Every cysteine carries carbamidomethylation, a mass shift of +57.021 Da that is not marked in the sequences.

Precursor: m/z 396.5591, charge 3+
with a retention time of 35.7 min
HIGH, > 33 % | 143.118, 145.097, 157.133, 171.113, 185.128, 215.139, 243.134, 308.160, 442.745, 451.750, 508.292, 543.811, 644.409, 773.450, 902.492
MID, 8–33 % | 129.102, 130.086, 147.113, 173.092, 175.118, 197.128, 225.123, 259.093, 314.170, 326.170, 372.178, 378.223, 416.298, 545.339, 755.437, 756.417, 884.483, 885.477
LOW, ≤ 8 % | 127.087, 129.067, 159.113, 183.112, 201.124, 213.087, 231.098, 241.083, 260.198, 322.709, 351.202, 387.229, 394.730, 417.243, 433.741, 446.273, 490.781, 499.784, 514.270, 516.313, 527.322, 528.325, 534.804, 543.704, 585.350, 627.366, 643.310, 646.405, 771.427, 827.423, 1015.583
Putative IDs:
#1 TALNWRLSAR	99%
Elemental formula: C52H86N18O14
Error: -1.4 ppm
Matched intensity: 37%
Bond coverage: 6 of 9
Protein's organism: Mus musculus
Order not fixed by the main ion series: W5-R6, L7-A9
Annotation: y7+ (902.492), y8++ (508.292), y9++ (543.811), y7++ (451.750), y7-H2O++ (442.745), a2+ (145.097), y7-NH3+ (885.477), y7-H2O+ (884.483), b2+ (173.092), y1+ (175.118), y6++ (394.730), y6-NH3+ (771.427), y8-NH3++ (499.784), y4+ (446.273), y5-NH3+ (585.350), y8+ (1015.583), y9-H2O++ (534.804)
Probably mixed in: VALEEVERLK (3+), giving y1+ (147.113), b2+ (171.113), y2+ (260.198), y3+ (416.298), y4+ (545.339), y5+ (644.409), y6+ (773.450)

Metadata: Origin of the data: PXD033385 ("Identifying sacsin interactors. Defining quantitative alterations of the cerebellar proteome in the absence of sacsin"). Species in the dataset: Homo sapiens and Mus musculus. Sample conditions: strain: C57BL/6; material: cerebellum; genotype: Sacs knockout; extract: whole tissue lysate (8 M urea); method: Orbitrap Exploris 480. Digestion enzyme: trypsin. These are HCD spectra.